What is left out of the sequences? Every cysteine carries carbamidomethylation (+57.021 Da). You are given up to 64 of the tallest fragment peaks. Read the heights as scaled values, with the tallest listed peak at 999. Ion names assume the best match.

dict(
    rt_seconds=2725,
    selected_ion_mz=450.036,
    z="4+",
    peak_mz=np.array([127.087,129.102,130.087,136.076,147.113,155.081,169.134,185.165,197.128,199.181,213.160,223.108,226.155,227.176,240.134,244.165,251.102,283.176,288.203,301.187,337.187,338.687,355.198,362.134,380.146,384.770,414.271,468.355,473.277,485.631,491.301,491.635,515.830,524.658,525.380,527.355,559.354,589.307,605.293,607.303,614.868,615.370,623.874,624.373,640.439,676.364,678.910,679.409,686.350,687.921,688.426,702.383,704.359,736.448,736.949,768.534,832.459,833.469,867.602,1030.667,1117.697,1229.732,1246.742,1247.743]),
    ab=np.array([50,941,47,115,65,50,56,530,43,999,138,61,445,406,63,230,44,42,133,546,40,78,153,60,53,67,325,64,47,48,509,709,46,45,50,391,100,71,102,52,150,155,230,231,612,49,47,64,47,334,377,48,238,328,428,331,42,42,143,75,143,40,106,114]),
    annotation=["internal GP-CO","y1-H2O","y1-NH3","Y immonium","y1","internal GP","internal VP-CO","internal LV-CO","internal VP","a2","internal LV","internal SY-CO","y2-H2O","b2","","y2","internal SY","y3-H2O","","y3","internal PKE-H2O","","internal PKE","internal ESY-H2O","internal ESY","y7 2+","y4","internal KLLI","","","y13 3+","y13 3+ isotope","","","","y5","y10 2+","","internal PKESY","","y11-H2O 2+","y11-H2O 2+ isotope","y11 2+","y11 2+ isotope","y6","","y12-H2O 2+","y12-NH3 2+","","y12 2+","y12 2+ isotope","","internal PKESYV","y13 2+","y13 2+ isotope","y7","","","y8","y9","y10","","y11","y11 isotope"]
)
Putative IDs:
1) LLVPKESYVKLLIGPK - 0.99
PTMs: none
Formula: C87H149N19O21
Calculated mass: 1796.1175 Da
Cleavages seen: 14 of 15
Residues whose order the peaks leave open: none

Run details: The sample was obtained from Homo sapiens. The enzyme used for digestion was trypsin. The fragmentation method was HCD.